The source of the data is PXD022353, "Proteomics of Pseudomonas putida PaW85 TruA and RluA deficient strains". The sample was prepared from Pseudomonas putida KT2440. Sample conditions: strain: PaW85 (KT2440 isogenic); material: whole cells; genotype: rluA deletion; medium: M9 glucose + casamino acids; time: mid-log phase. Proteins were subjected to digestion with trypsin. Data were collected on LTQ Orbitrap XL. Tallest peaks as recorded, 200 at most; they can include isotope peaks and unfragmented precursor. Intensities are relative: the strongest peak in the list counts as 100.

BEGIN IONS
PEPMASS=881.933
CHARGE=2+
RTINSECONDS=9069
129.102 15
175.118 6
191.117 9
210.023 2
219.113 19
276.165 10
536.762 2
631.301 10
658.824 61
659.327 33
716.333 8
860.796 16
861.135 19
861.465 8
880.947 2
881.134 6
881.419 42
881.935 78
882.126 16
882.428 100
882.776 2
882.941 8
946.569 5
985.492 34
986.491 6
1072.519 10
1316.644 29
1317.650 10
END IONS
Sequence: AFLDPFSPEKPEETR
Conf.: 99%
Elemental formula: C80H119N19O26
Intensity explained: 57%
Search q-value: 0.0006
Precursor neutral mass: 1761.851 Da
Order not shown by the fragments: A1-F2, P5-F6, P8-K10, P11-E13
Peak identities:
y1	175.118
y2	276.165
y5	631.301
y8	985.492
y9	1072.519
y9++	536.762
y11	1316.644
y11++	658.824
y12++	716.333
b2	219.113
a2	191.117
parent++	881.935
y11++ isotope	659.327
y8 isotope	986.491
y11 isotope	1317.650